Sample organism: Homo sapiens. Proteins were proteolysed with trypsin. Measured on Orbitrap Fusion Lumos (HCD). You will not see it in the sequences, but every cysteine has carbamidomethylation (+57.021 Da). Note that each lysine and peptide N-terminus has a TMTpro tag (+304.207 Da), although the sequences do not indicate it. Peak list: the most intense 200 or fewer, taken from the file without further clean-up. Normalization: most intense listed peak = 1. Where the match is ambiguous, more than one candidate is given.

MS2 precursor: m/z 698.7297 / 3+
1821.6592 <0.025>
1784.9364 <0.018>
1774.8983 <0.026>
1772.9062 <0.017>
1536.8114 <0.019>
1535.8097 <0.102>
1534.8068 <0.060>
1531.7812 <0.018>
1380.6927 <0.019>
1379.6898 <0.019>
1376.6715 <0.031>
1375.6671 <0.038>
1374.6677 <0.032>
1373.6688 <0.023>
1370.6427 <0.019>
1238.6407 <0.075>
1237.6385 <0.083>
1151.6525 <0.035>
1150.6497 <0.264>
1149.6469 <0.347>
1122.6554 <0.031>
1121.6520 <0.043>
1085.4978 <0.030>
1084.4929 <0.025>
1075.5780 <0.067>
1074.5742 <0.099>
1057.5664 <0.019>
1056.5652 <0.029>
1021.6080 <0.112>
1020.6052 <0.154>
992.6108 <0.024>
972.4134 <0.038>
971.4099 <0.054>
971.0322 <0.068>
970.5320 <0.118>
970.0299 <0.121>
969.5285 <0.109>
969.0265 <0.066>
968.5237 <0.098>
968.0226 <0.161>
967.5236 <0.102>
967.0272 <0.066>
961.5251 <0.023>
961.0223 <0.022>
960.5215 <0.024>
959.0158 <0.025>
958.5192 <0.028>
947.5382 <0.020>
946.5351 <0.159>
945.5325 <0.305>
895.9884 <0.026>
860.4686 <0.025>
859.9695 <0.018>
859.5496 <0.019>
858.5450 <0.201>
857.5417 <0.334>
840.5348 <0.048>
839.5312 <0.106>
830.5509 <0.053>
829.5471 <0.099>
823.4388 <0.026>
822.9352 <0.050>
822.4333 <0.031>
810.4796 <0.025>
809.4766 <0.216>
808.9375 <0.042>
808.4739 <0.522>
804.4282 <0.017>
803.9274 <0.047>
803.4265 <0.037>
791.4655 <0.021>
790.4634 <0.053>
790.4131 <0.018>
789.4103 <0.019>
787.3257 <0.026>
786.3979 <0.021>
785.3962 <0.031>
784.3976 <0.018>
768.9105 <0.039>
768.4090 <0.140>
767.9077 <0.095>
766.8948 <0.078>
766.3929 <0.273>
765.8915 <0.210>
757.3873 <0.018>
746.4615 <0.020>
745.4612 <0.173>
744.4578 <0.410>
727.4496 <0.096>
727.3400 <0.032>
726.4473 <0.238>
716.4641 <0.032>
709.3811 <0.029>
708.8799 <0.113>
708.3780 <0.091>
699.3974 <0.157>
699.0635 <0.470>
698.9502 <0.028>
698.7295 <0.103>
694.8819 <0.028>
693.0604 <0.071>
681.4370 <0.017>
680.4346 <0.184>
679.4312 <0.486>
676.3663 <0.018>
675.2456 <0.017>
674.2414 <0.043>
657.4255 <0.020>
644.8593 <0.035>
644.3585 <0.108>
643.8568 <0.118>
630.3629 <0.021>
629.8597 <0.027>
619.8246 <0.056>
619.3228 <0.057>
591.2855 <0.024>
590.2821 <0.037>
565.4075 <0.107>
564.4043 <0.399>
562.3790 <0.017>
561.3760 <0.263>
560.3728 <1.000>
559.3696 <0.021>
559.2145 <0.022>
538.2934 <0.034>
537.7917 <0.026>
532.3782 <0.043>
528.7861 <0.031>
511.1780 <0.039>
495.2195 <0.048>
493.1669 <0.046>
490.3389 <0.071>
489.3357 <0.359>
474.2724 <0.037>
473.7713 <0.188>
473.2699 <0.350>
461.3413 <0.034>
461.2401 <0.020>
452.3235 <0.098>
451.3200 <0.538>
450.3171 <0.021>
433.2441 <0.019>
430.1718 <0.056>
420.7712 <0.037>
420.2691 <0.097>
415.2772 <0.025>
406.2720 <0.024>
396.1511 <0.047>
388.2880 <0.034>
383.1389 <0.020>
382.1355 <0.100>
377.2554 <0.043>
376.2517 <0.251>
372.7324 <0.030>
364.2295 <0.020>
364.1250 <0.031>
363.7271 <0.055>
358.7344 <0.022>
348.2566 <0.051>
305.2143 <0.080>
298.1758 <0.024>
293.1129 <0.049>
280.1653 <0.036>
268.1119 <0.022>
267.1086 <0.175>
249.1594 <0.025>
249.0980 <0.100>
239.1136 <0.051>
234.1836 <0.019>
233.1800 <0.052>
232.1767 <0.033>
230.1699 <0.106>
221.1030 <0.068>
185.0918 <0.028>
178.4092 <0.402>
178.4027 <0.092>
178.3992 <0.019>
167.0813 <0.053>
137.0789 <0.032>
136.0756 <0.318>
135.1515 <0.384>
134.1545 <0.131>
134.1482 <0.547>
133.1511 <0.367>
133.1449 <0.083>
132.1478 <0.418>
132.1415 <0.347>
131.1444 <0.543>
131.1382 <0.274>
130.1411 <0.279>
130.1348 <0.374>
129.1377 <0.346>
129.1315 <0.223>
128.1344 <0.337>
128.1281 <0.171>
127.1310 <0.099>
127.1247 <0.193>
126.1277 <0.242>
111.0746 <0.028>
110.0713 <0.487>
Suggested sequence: ALAPSIYEHEDIK (confidence 0.99)
Modifications: only the fixed ones | Chemical formula: C83[13C]14H154N18[15N]4O28 | Error: +0.9 ppm | Intensity explained: 83% | Bond coverage: 12 of 12 | Stretches of unproven order: none
Peak annotations: {"560.3728": "b3", "134.1482": "reporter ion", "131.1444": "reporter ion", "451.3200": "y1", "808.4739": "y4", "110.0713": "immonium H", "679.4312": "y3", "132.1478": "reporter ion", "744.4578": "b5", "564.4043": "y2", "135.1515": "reporter ion", "130.1348": "reporter ion", "133.1511": "reporter ion", "489.3357": "b2", "473.2699": "y5++", "132.1415": "reporter ion", "1149.6469": "b8", "129.1377": "reporter ion", "128.1344": "reporter ion", "857.5417": "b6", "136.0756": "immonium Y", "945.5325": "y5", "130.1411": "reporter ion", "131.1382": "reporter ion", "766.3929": "b11++ isotope", "1150.6497": "b8 isotope", "561.3760": "b3 isotope", "376.2517": "b1", "126.1277": "reporter ion", "726.4473": "b5-H2O", "129.1315": "reporter ion", "809.4766": "y4 isotope", "765.8915": "b11++", "858.5450": "b6 isotope", "127.1247": "reporter ion", "473.7713": "y5++ isotope", "680.4346": "y3 isotope", "267.1086": "internal EH", "745.4612": "b5 isotope", "128.1281": "reporter ion", "946.5351": "y5 isotope", "1020.6052": "b7", "768.4090": "y10++ isotope", "134.1545": "reporter ion", "643.8568": "b9++", "708.8799": "b10++ isotope", "1021.6080": "b7 isotope", "644.3585": "b9++ isotope", "565.4075": "y2 isotope", "839.5312": "b6-H2O", "698.7295": "p+++", "1535.8097": "y10 isotope", "382.1355": "internal HED", "249.0980": "internal EH-H2O", "127.1310": "reporter ion", "1074.5742": "y6", "829.5471": "a6", "452.3235": "y1 isotope", "727.4496": "b5-H2O isotope", "767.9077": "y10++", "708.3780": "b10++", "1237.6385": "y7", "133.1449": "reporter ion", "305.2143": "cleaved tag", "766.8948": "b11++ 2nd isotope", "1238.6407": "y7 isotope", "490.3389": "b2 isotope", "693.0604": "p-NH3+++", "1075.5780": "y6 isotope", "1534.8068": "y10", "619.3228": "y7++", "430.1718": "internal YEH", "619.8246": "y7++ isotope", "790.4634": "y4-H2O", "830.5509": "a6 isotope", "167.0813": "internal PS-H2O", "239.1136": "internal EH-CO", "348.2566": "a1", "822.9352": "b12++ isotope", "293.1129": "internal YE", "840.5348": "b6-H2O isotope", "495.2195": "internal HEDI", "396.1511": "internal EHE", "803.9274": "y11++ isotope", "1121.6520": "a8", "532.3782": "a3", "377.2554": "b1 isotope", "768.9105": "y10++ 2nd isotope", "511.1780": "internal EHED", "803.4265": "y11++", "590.2821": "internal PSIYE", "474.2724": "y5++ 2nd isotope", "280.1653": "internal PSI-H2O", "644.8593": "b9++ 2nd isotope", "1151.6525": "b8 2nd isotope", "461.3413": "a2", "538.2934": "y6++ isotope", "727.3400": "internal PSIYEH", "716.4641": "a5", "137.0789": "immonium Y isotope", "822.4333": "b12++", "364.1250": "internal HED-H2O", "528.7861": "y6-H2O++", "1122.6554": "a8 isotope", "709.3811": "b10++ 2nd isotope", "1056.5652": "y6-H2O", "111.0746": "immonium H isotope", "185.0918": "internal PS", "537.7917": "y6++", "823.4388": "b12++ 2nd isotope", "860.4686": "y12++ isotope", "810.4796": "y4 2nd isotope", "298.1758": "internal PSI", "992.6108": "a7", "591.2855": "internal PSIYE isotope", "268.1119": "internal EH isotope", "559.2145": "internal YEHE", "791.4655": "y4-H2O isotope", "383.1389": "internal HED isotope", "746.4615": "b5 2nd isotope", "461.2401": "internal PSIY", "947.5382": "y5 2nd isotope", "657.4255": "b4", "1536.8114": "y10 2nd isotope", "859.5496": "b6 2nd isotope", "1057.5664": "y6-H2O isotope", "859.9695": "y12++", "681.4370": "y3 2nd isotope", "804.4282": "y11++ 2nd isotope", "562.3790": "b3 2nd isotope"}